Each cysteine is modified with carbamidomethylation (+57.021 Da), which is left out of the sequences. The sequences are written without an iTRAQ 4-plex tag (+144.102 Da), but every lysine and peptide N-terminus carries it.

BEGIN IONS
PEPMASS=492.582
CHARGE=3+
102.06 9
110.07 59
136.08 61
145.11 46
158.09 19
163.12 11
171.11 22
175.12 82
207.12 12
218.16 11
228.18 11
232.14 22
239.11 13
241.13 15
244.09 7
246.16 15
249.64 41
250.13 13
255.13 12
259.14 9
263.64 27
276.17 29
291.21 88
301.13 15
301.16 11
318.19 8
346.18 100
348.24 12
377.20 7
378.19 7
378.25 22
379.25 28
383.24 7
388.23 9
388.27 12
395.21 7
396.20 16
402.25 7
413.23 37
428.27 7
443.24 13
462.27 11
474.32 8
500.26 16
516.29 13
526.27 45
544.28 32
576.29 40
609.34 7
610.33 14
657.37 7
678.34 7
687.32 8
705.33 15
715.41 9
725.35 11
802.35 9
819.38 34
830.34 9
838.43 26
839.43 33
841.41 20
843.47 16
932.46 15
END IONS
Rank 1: SNPTLNEYHTR
Assignment confidence: 99%
Monoisotopic mass: 1474.7286 Da
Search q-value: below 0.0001
From protein: Apolipoprotein A-I (Apoa1, Q00623)
Protein's organism: Mus musculus
Ion assignments: 175.12 y1, 276.17 y2, 413.23 y3, 207.12 y3^2, 576.29 y4, 705.33 y5, 819.38 y6, 932.46 y7, 232.14 b1, 346.18 b2, 443.24 b3, 544.28 b4, 657.37 b5, 158.09 y1-NH3, 259.14 y2-NH3, 395.21 y3-H2O, 396.20 y3-NH3, 687.32 y5-H2O, 802.35 y6-NH3, 526.27 b4-H2O, 318.19 a2, 516.29 a4, 239.11 internal HT, 244.09 internal NE, 301.13 internal YH, 102.06 immonium E, 110.07 immonium H, 136.08 immonium Y, 145.11 cleaved tag

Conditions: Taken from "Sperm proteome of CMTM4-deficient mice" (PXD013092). The sample was obtained from Mus musculus. The sample: material: sperm; itraq mix: Cmtm4 knockout and wild type. Peptides were produced with trypsin as the protease. MS used: Q Exactive.